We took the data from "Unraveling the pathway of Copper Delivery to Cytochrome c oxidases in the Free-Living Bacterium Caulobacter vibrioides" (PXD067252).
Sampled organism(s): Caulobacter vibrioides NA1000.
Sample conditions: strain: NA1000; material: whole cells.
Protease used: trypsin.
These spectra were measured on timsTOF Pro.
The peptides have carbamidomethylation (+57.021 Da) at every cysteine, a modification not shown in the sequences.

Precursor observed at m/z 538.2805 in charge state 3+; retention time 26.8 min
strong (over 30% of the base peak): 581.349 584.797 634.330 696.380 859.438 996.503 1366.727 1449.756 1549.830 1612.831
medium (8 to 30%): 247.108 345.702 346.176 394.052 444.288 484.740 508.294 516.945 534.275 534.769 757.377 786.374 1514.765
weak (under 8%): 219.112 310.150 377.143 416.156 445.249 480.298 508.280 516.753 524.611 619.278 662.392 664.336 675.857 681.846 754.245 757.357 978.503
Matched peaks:
444.288: y4
581.349: y5 +H
696.380: y6 +D
859.438: y7 +Y
996.503: y8 +H
534.275: y9++ +A
584.797: y10++ +T
634.330: y11++ +V
1366.727: y12 +V
757.377: y13++ +M[+15.9949]
247.108: b2 +VM[+15.9949]
346.176: b3 +V
445.249: b4 +V
516.753: b9++
978.503: y8-H2O
1449.756: y13-CH4SO
516.945: parent-CH4SO+++
1612.831: parent
310.150: internal TAH
416.156: internal HYD
Best hit: VM[+15.9949]VVTAHYDHLGVR (firm)
PTMs: oxidation on M2; Theoretical neutral mass: 1611.8191 Da; Precursor mass error: +0.3 ppm; Explained intensity: 76%; Backbone bonds with an ion: 10 of 13; Source protein: Aminopeptidase (CCNA_02588, A0A0H3CB14); Protein's organism: Caulobacter vibrioides; Order taken from the database: L11-R14